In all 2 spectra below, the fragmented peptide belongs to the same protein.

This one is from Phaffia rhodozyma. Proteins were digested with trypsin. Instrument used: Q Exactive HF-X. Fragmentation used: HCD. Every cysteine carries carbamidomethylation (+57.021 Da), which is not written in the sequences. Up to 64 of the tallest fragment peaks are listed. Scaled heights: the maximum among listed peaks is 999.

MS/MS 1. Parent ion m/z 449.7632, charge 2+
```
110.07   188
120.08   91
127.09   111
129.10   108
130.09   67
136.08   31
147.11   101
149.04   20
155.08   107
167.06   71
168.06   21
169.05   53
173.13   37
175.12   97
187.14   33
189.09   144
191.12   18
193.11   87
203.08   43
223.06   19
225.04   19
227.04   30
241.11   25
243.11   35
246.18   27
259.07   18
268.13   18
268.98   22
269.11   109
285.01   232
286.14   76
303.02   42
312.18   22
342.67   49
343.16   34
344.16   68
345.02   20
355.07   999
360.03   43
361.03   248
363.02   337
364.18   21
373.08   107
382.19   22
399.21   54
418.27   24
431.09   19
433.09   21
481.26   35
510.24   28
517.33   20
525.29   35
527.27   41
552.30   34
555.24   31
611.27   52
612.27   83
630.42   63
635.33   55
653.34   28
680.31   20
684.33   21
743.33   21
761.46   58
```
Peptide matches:
#1 HMLVATVK (0.99)
Fragment assignments:
```
110.07   188 "immonium H"
120.08   91 "?"
127.09   111 "?"
129.10   108 "y1-H2O"
130.09   67 "y1-NH3"
136.08   31 "?"
147.11   101 "y1"
149.04   20 "?"
155.08   107 "?"
167.06   71 "?"
168.06   21 "?"
169.05   53 "?"
173.13   37 "?"
175.12   97 "?"
187.14   33 "?"
189.09   144 "?"
191.12   18 "?"
193.11   87 "?"
203.08   43 "?"
223.06   19 "?"
225.04   19 "?"
227.04   30 "?"
241.11   25 "a2"
243.11   35 "?"
246.18   27 "y2"
259.07   18 "?"
268.13   18 "?"
268.98   22 "?"
269.11   109 "b2"
285.01   232 "?"
286.14   76 "?"
303.02   42 "?"
312.18   22 "?"
342.67   49 "?"
343.16   34 "?"
344.16   68 "?"
345.02   20 "?"
355.07   999 "?"
360.03   43 "?"
361.03   248 "?"
363.02   337 "?"
364.18   21 "b3-H2O"
373.08   107 "?"
382.19   22 "b3"
399.21   54 "?"
418.27   24 "y4"
431.09   19 "?"
433.09   21 "?"
481.26   35 "b4"
510.24   28 "?"
517.33   20 "y5"
525.29   35 "?"
527.27   41 "?"
552.30   34 "b5"
555.24   31 "?"
611.27   52 "?"
612.27   83 "?"
630.42   63 "y6"
635.33   55 "b6-H2O"
653.34   28 "b6"
680.31   20 "?"
684.33   21 "?"
743.33   21 "?"
761.46   58 "y7"
```

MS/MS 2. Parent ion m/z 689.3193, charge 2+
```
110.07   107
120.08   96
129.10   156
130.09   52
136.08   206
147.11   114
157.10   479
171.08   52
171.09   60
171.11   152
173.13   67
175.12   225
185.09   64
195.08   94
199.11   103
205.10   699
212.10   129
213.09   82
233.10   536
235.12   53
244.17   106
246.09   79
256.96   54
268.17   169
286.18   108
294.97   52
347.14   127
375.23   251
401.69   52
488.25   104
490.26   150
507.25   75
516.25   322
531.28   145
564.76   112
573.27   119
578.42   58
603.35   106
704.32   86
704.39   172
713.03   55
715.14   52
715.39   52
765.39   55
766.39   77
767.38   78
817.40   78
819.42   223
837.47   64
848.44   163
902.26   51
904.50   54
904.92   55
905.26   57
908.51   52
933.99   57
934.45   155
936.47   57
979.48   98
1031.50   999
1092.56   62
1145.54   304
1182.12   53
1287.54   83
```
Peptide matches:
#1 TMNPDDTLDSLR (0.99)
Fragment assignments:
```
110.07   107 "?"
120.08   96 "?"
129.10   156 "?"
130.09   52 "?"
136.08   206 "?"
147.11   114 "?"
157.10   479 "?"
171.08   52 "?"
171.09   60 "?"
171.11   152 "?"
173.13   67 "?"
175.12   225 "y1"
185.09   64 "internal PD-CO"
195.08   94 "?"
199.11   103 "?"
205.10   699 "a2"
212.10   129 "internal NP"
213.09   82 "internal PD"
233.10   536 "b2"
235.12   53 "?"
244.17   106 "?"
246.09   79 "internal MN"
256.96   54 "?"
268.17   169 "?"
286.18   108 "?"
294.97   52 "?"
347.14   127 "b3"
375.23   251 "y3"
401.69   52 "?"
488.25   104 "?"
490.26   150 "y4"
507.25   75 "y9-H2O++"
516.25   322 "y9++"
531.28   145 "?"
564.76   112 "y10-NH3++"
573.27   119 "y10++"
578.42   58 "?"
603.35   106 "y5"
704.32   86 "?"
704.39   172 "y6"
713.03   55 "?"
715.14   52 "?"
715.39   52 "?"
765.39   55 "?"
766.39   77 "?"
767.38   78 "?"
817.40   78 "?"
819.42   223 "y7"
837.47   64 "?"
848.44   163 "?"
902.26   51 "?"
904.50   54 "?"
904.92   55 "?"
905.26   57 "?"
908.51   52 "?"
933.99   57 "?"
934.45   155 "y8"
936.47   57 "?"
979.48   98 "?"
1031.50   999 "y9"
1092.56   62 "?"
1145.54   304 "y10"
1182.12   53 "?"
1287.54   83 "?"
```

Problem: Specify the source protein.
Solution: Crossover junction endonuclease MUS81 (A0A0F7SL44).

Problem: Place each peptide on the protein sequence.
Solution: TMNPDDTLDSLR (211-222), HMLVATVK (383-390).

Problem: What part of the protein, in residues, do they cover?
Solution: 20 of 416 amino acid residues (5%).